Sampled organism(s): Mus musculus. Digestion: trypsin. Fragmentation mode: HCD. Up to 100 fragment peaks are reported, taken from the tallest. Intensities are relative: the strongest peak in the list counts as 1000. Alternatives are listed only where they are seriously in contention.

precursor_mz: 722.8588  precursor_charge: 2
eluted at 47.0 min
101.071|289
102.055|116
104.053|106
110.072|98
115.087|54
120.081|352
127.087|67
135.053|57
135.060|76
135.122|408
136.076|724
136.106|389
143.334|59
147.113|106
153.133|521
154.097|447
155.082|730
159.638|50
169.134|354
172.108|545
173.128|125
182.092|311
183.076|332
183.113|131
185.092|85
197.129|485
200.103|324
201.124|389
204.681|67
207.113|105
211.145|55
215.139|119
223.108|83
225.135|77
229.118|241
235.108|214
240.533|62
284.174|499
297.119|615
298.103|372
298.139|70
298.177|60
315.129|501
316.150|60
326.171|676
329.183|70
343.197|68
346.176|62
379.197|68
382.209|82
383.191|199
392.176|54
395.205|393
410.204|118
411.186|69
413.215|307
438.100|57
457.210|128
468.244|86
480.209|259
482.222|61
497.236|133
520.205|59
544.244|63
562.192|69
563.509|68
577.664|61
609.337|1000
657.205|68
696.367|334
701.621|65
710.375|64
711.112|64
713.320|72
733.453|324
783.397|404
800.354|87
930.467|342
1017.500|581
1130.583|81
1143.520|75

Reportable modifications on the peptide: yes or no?
Yes, as follows: a heavy SILAC label on K13.

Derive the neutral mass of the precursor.
1443.703 Da. Working: subtract the proton mass 1.00728 from the m/z, then multiply by 2.

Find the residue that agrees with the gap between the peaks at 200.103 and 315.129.
Spacing 115.026 -> aspartate (D), residue mass 115.027.

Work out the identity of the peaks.
- y1 +K[+6.0201], 153.13
- y2 +M, 284.17
- y3 +E, 413.22
- y5 +PV, 609.34
- y6 +S, 696.37
- y7 +S, 783.40
- y8 +F, 930.47
- y9 +S, 1017.50
- y10 +L, 1130.58
- b2 +QA, 200.10
- b3 +D, 315.13
- y1-H2O, 135.12
- y1-NH3, 136.11
- y3-H2O, 395.21
- b2-H2O, 182.09
- b2-NH3, 183.08
- b3-H2O, 297.12
- b3-NH3, 298.10
- b4-H2O, 410.20
- b4-NH3, 411.19
- b5-H2O, 497.24
- b11-H2O, 1143.52
- a1, 101.07
- a2, 172.11
- int. PV-CO, 169.13
- int. LS-CO, 173.13
- int. LS-H2O, 183.11
- int. SP, 185.09
- int. PV, 197.13
- int. LS, 201.12
- int. SF-CO, 207.11
- int. DL, 229.12
- int. SF, 235.11
- int. DLS-H2O, 298.14
- int. DLS, 316.15
- int. PVE, 326.17
- int. PVEM, 457.21
- imm. E, 102.06
- imm. M, 104.05
- imm. F, 120.08

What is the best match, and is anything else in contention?
QADLSFSSPVEMK[+6.0201] [99%]

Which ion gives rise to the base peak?
m/z 609.337 is assigned as y5, that is, the last 5 residues (PVEMK), charge 1+.